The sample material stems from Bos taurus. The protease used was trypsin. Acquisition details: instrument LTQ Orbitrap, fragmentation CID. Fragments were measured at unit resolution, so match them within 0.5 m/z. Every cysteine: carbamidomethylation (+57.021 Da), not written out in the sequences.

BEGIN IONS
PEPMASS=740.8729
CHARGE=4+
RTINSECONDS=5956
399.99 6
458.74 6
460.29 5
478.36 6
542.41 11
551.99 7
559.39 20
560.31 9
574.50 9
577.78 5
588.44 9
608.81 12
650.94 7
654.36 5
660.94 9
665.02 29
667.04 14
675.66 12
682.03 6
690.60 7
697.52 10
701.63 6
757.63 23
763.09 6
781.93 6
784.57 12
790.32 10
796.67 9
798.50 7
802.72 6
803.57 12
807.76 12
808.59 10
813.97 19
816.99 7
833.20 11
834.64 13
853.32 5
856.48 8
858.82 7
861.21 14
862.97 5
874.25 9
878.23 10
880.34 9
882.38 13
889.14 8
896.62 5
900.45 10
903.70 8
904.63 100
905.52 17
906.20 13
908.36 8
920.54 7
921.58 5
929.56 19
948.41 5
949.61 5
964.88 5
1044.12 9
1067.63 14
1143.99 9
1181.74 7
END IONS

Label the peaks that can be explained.
574.50 = y5, 675.66 = y6, 803.57 = y7, 816.99 = y16^2, 559.39 = b4, 665.02 = b11^2, 757.63 = b13^2, 813.97 = b14^2, 878.23 = b15^2, 1044.12 = b19^2, 1143.99 = b21^2, 796.67 = b22^3, 906.20 = b25^3, 856.48 = y8-H2O, 542.41 = b4-NH3, 560.31 = b4 13C

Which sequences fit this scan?
RHHQEEVGELLGQIQSSSAAQTQAEAR
Assignment confidence: 0.99